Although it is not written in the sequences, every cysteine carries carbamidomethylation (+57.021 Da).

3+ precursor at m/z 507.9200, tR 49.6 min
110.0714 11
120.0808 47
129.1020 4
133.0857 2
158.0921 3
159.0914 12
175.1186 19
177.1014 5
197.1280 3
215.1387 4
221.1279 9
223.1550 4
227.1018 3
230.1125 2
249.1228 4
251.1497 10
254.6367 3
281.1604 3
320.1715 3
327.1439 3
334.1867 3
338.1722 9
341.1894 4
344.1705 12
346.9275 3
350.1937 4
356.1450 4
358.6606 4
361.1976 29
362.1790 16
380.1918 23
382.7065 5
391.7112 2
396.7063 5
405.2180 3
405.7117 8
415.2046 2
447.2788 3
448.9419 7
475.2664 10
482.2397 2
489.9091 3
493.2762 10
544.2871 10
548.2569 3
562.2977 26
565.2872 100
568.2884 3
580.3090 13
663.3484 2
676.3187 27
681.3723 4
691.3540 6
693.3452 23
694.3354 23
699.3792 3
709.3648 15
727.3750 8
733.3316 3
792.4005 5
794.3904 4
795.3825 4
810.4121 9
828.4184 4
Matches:
* ELHLSFTQ(+0.98)GFWR - 0.90
* ELHLSFTQGFWR as its M+1 isotope - 0.10
The extra dalton could be deamidation or an isotope peak.
Modified residues: deamidation on Q8 | Formula: C72H100N18O19 | Explained intensity: 71% | Protein's organism: Homo sapiens | Residues whose order the peaks leave open: E1-H3
Annotation (first sequence): 110.0714 H immonium, 120.0808 F immonium, 158.0921 y1-NH3, 159.0914 W immonium, 175.1186 y1, 215.1387 a2, 221.1279 internal-FT-CO, 223.1550 internal-LH-CO, 249.1228 internal-FT, 251.1497 internal-LH, 254.6367 y3^2, 344.1705 y2-NH3, 361.1976 y2, 362.1790 b3-H2O, 380.1918 b3, 405.7117 b7-H2O^2, 475.2664 b4-H2O, 493.2762 b4, 548.2569 y4-NH3, 562.2977 b5-H2O, 565.2872 y4, 580.3090 b5, 694.3354 y5, 699.3792 a6, 709.3648 b6-H2O, 727.3750 b6, 795.3825 y6, 810.4121 b7-H2O, 828.4184 b7

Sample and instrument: In terms of species, the sample is from Homo sapiens. Enzyme: trypsin. Fragmentation = HCD.